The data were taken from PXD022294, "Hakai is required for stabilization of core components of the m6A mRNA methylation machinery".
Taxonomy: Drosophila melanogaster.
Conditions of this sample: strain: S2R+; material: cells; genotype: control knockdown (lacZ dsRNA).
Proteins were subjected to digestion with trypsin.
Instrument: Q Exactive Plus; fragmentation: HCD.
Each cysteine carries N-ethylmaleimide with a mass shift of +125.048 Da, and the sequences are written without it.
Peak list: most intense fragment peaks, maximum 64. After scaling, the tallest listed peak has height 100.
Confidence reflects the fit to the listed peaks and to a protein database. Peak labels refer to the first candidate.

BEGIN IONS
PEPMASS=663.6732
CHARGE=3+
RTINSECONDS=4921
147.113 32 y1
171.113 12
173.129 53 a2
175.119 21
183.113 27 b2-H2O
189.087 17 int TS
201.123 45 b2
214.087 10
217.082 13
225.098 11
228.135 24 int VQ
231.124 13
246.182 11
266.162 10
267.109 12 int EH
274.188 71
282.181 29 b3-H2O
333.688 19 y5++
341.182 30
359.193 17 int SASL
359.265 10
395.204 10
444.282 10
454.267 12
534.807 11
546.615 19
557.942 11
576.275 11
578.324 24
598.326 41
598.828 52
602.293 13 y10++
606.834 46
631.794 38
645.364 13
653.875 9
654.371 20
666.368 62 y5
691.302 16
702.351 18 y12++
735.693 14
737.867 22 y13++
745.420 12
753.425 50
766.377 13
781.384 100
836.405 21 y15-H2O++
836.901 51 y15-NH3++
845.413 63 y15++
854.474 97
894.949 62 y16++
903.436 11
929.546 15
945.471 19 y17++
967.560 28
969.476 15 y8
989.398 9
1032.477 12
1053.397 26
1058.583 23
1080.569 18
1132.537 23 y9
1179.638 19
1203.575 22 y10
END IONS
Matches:
1) VTVQSASLAYTSDPEHRK, 99%
Elemental formula: C85H137N25O30
Calculated mass: 1987.9963 Da
Bonds covered: 10 of 17
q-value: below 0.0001
Source protein: Phosphatidylinositol 4-kinase alpha (Pi4KIIIalpha, Q9U1K8)
Residues: 734-751
Measured neutral mass: 1987.998 Da
Order taken from the database: Q4-S5, S7-L8, T11-D13, P14-R17